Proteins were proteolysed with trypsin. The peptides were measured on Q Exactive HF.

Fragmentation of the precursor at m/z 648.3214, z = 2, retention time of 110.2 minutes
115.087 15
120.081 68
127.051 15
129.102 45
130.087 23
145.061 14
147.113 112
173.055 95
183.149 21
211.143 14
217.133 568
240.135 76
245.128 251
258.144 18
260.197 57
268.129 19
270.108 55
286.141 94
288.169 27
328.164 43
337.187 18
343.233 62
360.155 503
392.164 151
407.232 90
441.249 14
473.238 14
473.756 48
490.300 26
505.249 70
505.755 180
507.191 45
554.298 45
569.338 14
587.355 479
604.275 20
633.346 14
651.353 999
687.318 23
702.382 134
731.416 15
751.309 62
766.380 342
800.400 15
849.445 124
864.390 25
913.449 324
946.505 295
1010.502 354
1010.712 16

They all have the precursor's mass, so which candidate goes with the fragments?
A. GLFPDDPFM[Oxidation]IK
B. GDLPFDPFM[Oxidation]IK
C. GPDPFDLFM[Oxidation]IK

Option B. Matching b and y ions: 6 for A, 11 for B and 5 for C.

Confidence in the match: 99%
Interpreted peaks:
- y1, 147.113
- y2, 260.197
- y3, 407.232
- y4, 554.298
- y5, 651.353
- y6, 766.380
- y7, 913.449
- y8, 1010.502
- y8++, 505.755
- b2, 173.055
- b3, 286.141
- y1-H2O, 129.102
- y1-NH3, 130.087
- y3-CH4SO, 343.233
- y4-CH4SO, 490.300
- y5-CH4SO, 587.355
- y6-CH4SO, 702.382
- y7-CH4SO, 849.445
- y8-CH4SO, 946.505
- y8-CH4SO++, 473.756
- b3-H2O, 268.129
- a2, 145.061
- a3, 258.144
- internal-LP-CO, 183.149
- internal-LP, 211.143
- internal-PF-CO, 217.133
- internal-PF, 245.128
- internal-PFD, 360.155
- internal-PFM[Oxidation], 392.164
- internal-DLPF, 473.238
- internal-PFM[Oxidation]I, 505.249
- internal-DPFM[Oxidation], 507.191
- internal-PFDPF, 604.275
- internal-PFDPFM[Oxidation], 751.309
- Imm-F, 120.081